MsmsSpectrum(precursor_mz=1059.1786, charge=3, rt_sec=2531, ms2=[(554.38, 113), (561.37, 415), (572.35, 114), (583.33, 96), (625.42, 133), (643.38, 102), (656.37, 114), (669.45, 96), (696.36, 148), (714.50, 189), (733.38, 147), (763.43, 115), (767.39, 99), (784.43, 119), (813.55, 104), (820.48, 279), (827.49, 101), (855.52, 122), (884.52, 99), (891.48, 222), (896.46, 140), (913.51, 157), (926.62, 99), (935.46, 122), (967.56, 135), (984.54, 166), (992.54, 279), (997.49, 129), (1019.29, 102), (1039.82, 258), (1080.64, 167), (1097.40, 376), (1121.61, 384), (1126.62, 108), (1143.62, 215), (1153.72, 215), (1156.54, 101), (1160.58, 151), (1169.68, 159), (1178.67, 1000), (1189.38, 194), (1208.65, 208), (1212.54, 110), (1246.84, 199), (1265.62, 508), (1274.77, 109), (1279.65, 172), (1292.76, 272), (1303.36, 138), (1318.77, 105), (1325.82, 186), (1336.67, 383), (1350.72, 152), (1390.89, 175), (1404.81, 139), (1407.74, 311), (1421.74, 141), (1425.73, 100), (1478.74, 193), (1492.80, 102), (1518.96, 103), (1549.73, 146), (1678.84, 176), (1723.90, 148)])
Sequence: GAATIASAAAEALAEQAEAAAASGETASD(+57.02)PAAFR
P(correct): 0.70
Precursor neutral mass: 3174.514 Da
Peak identities: b7-H2O at 554.38, y5 at 561.37, b7 at 572.35, b8-H2O at 625.42, b8 at 643.38, b9 at 714.50, y6 at 733.38, y7 at 820.48, y8 at 891.48, b11-H2O at 896.46, b12-H2O at 967.56, y9 at 992.54, b24-H2O^2 at 1019.29, y21^2 at 1039.82, b13-H2O at 1080.64, y10 at 1121.61, y11-H2O at 1160.58, b14 at 1169.68, y11 or b27^2 at 1178.67, y12 at 1265.62, y13 at 1336.67, y14 at 1407.74, y15 at 1478.74, y16 at 1549.73, y17 at 1678.84

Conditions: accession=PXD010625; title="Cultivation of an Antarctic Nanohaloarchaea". Sample details: run type: fraction series; organism: Candidatus Nanohaloarchaeum antarcticus with Halorubrum lacusprofundi (enrichment co-culture); material: cells (whole cell protein extract); extract: SDS-PAGE gel slice, in-gel trypsin digest; fraction: gel slice below 52 kDa. Proteins were subjected to digestion with trypsin. Which instrument? Orbitrap Fusion Lumos. Fragment m/z values are accurate only to about 0.5.